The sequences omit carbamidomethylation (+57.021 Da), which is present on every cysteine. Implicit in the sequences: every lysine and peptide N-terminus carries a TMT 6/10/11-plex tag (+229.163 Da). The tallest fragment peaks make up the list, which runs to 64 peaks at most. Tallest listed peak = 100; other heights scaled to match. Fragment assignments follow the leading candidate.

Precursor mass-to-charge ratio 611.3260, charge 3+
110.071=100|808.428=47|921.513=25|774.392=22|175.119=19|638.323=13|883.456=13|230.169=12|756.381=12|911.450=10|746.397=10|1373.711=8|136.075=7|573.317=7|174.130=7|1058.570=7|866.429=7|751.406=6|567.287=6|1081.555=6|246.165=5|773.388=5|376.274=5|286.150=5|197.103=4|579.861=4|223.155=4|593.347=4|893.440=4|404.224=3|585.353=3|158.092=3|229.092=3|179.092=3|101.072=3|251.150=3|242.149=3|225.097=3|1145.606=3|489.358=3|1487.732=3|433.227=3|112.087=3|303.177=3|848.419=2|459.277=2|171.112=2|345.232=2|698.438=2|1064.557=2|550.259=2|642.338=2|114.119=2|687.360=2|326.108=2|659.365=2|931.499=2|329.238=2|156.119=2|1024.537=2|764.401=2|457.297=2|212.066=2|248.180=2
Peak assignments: no assignments
Possible sequences: unassigned

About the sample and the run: The biological material was derived from Nematostella vectensis. Experimental condition: material: decellularized mesoglea (extracellular matrix). Enzyme: trypsin. The spectra were recorded on Q Exactive.